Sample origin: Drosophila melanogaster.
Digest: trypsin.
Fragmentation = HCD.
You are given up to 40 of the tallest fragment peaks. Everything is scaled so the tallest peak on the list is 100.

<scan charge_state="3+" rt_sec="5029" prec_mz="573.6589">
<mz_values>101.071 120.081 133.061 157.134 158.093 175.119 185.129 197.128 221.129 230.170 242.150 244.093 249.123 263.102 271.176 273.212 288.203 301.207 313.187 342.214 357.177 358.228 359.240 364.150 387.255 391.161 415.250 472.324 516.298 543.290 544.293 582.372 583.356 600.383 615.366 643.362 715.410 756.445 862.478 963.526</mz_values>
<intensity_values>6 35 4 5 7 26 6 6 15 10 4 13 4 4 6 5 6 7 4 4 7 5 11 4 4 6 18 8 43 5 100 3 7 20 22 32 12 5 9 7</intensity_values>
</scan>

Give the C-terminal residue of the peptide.
R (arginine).

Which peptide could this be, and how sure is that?
[TMT6plex]-AGGEVLTFDQLALR
Match confidence: secure

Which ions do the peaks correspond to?
175.119 (y(1)) | 288.203 (y(2)) | 359.240 (y(3)) | 472.324 (y(4)) | 600.383 (y(5)) | 715.410 (y(6)) | 862.478 (y(7)) | 963.526 (y(8)) | 301.207 (b(1)) | 358.228 (b(2)) | 415.250 (b(3)) | 544.293 (b(4)) | 643.362 (b(5)) | 756.445 (b(6)) | 158.093 (y(1)-NH3) | 271.176 (y(2)-NH3) | 342.214 (y(3)-NH3) | 583.356 (y(5)-NH3) | 273.212 (a(1)) | 387.255 (a(3)) | 516.298 (a(4)) | 615.366 (a(5)) | 157.134 (int. LA-CO) | 185.129 (int. LA) | 221.129 (int. TF-CO) | 242.150 (int. QL) | 244.093 (int. DQ) | 249.123 (int. TF) | 263.102 (int. FD) | 313.187 (int. QLA) | 357.177 (int. DQL) | 364.150 (int. TFD) | 391.161 (int. FDQ) | 101.071 (Q immonium) | 120.081 (F immonium) | 230.170 (cleaved tag)

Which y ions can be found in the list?
y1, y2, y3, y4, y5, y6, y7 and y8.

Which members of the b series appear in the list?
b1, b2, b3, b4, b5 and b6.

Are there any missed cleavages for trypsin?
No site was missed.

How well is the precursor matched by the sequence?
The theoretical m/z is 573.6595, which gives an error of -1.0 ppm.